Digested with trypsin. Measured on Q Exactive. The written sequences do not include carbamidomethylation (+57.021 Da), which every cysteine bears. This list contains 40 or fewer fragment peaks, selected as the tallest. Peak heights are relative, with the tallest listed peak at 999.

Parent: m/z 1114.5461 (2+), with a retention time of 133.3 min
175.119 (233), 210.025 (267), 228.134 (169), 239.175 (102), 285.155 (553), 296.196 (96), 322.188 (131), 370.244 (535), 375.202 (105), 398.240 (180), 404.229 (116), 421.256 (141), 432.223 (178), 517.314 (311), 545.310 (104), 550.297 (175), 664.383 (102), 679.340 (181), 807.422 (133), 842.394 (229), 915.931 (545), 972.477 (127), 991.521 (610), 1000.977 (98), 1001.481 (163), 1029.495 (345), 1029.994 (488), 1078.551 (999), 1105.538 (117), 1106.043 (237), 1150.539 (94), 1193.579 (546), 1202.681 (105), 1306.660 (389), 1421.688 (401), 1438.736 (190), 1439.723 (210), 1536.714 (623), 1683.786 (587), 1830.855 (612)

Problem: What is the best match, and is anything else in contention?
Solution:
1. GIGGIFFDDLDSPSKEEVFR - 0.99

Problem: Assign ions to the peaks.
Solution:
175.119 y1
228.134 b3
285.155 b4
322.188 y2
370.244 a5
375.202 internal GGIF
398.240 b5
404.229 y3-NH3
421.256 y3
517.314 a6
545.310 b6
550.297 y4
679.340 y5
842.394 y14^2+
915.931 y15^2+
972.477 y16^2+
991.521 y8
1000.977 y17^2+
1001.481 y17^2+ 13C
1029.495 y18^2+
1029.994 y18^2+ 13C
1078.551 y9
1105.538 p-H2O^2+
1106.043 p-H2O^2+ 13C
1150.539 b11
1193.579 y10
1306.660 y11
1421.688 y12
1536.714 y13
1683.786 y14
1830.855 y15